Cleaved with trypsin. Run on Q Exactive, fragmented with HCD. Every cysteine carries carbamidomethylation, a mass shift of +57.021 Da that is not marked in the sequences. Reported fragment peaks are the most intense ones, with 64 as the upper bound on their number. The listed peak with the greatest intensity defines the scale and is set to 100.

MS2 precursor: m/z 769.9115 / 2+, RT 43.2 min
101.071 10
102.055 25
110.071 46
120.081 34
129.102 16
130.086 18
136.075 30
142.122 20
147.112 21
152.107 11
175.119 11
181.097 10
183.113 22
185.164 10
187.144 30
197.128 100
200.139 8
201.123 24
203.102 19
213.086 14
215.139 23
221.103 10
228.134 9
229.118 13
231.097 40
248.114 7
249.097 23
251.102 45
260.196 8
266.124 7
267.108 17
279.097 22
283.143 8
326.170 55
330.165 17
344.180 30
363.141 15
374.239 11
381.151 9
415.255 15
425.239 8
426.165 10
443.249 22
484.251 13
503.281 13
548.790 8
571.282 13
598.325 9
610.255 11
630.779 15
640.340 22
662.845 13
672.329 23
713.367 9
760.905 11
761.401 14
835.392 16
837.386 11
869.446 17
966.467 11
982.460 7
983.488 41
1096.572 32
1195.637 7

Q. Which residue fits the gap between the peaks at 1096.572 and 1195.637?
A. They sit 99.065 apart, and that matches valine (V) (residue mass 99.068).

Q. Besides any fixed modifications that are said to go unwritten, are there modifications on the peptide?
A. Modifications to report: none.

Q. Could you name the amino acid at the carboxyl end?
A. That is lysine (K).

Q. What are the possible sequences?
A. LTEVINTQHENIK (firm)

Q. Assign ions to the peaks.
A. 101.071: Q immonium | 102.055: E immonium | 110.071: H immonium | 129.102: y1-H2O | 130.086: y1-NH3 | 147.112: y1 | 187.144: a2 | 197.128: b2-H2O | 200.139: internal-IN-CO | 201.123: internal-EV-CO | 203.102: internal-TE-CO | 213.086: internal-TE-H2O | 215.139: b2 | 228.134: internal-IN | 229.118: internal-EV | 231.097: internal-TE | 249.097: internal-HE-H2O | 260.196: y2 | 266.124: internal-QH | 267.108: internal-HE | 326.170: b3-H2O | 330.165: internal-TEV | 344.180: b3 | 363.141: internal-HEN-H2O | 374.239: y3 | 381.151: internal-HEN | 415.255: a4 | 425.239: b4-H2O | 443.249: b4 | 503.281: y4 | 548.790: y9 2+ | 598.325: y10 2+ | 640.340: y5 | 662.845: y11 2+ | 713.367: y12 2+ | 760.905: precursor-H2O 2+ | 761.401: precursor-NH3 2+ | 869.446: y7 | 966.467: y8-NH3 | 983.488: y8 | 1096.572: y9 | 1195.637: y10

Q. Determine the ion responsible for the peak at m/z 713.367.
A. At m/z 713.367: y12 2+, corresponding to the last 12 residues (TEVINTQHENIK), charge 2+.

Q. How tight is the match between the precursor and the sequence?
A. With a calculated m/z of 769.9123, the error comes to -1.0 ppm.